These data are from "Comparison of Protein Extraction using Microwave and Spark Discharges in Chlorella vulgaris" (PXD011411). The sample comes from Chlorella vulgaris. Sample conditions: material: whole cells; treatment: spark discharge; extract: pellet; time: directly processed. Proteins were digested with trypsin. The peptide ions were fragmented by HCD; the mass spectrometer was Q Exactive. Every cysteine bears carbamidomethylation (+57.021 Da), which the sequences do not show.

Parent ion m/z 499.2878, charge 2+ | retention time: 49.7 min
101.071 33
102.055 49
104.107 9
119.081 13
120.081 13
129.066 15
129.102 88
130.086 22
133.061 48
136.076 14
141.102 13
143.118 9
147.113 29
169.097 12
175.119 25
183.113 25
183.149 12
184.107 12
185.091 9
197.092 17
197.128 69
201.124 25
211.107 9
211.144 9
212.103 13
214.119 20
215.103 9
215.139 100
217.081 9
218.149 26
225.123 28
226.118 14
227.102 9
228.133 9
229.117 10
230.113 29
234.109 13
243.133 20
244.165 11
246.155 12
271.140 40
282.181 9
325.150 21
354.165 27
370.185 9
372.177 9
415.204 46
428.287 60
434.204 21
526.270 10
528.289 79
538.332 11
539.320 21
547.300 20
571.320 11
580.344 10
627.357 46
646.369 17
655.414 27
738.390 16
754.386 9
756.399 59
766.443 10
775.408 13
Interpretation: [+42.0106]-ATQVQPLAK, 0.99
Modified residues: acetylation on the N-terminus; Mass error: +0.7 ppm; Matched intensity: 26%; Bond coverage: 5 of 8; From protein: Uncharacterized protein (D9Q98_004866, A0A9D4YWH6); Protein positions: 2-10
Ion assignments: 101.071 = Q immonium; 129.102 = y1-H2O; 130.086 = y1-NH3; 147.113 = y1; 197.092 = b2-H2O; 201.124 = y2-NH3; 215.103 = b2; 218.149 = y2; 325.150 = b3-H2O; 428.287 = y4; 539.320 = y5-NH3; 655.414 = y6; 766.443 = y7-NH3